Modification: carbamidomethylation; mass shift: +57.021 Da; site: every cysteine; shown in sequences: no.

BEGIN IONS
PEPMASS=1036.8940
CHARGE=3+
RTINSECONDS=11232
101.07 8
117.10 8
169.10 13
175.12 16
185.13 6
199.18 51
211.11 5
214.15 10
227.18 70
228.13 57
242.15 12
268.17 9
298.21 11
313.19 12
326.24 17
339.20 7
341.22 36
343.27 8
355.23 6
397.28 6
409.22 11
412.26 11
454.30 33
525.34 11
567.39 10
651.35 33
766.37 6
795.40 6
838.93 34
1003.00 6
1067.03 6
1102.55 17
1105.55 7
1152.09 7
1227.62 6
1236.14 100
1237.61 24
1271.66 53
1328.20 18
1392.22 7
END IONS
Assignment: LIVQIAPAVAQAAADSGVATRPIEDIEAYR 0.99
Chemical formula: C137H226N38O44; Calculated monoisotopic mass: 3107.6615 Da; Precursor mass error: -0.4 ppm; Share of listed intensity explained: 89%; Order not shown by the fragments: P7-A8, A12-D15, S16-R21, P22-E24, I26-E27, A28-Y29
Fragment ions:
* 175.12 = y1
* 409.22 = y3
* 651.35 = y5
* 766.37 = y6
* 1105.55 = y9
* 838.93 = y15 2+
* 1003.00 = y19 2+
* 1067.03 = y20 2+
* 1102.55 = y21 2+
* 1152.09 = y22 2+
* 1236.14 = y24 2+
* 1271.66 = y25 2+
* 1328.20 = y26 2+
* 1392.22 = y27 2+
* 227.18 = b2
* 326.24 = b3
* 454.30 = b4
* 567.39 = b5
* 1227.62 = y24-NH3 2+
* 199.18 = a2
* 169.10 = int. AP
* 185.13 = int. IA
* 214.15 = int. QI-CO
* 228.13 = int. VQ
* 242.15 = int. QI
* 268.17 = int. PAV
* 313.19 = int. QIA
* 339.20 = int. APAV
* 341.22 = int. IVQ
* 412.26 = int. VQIA
* 101.07 = immonium Q

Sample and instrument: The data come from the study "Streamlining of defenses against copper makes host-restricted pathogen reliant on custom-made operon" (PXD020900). Derived from Bordetella bronchiseptica. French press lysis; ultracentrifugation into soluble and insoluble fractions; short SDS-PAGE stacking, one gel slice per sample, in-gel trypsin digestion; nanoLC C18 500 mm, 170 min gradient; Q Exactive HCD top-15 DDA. The digesting enzyme was trypsin. The spectra were recorded on Q Exactive.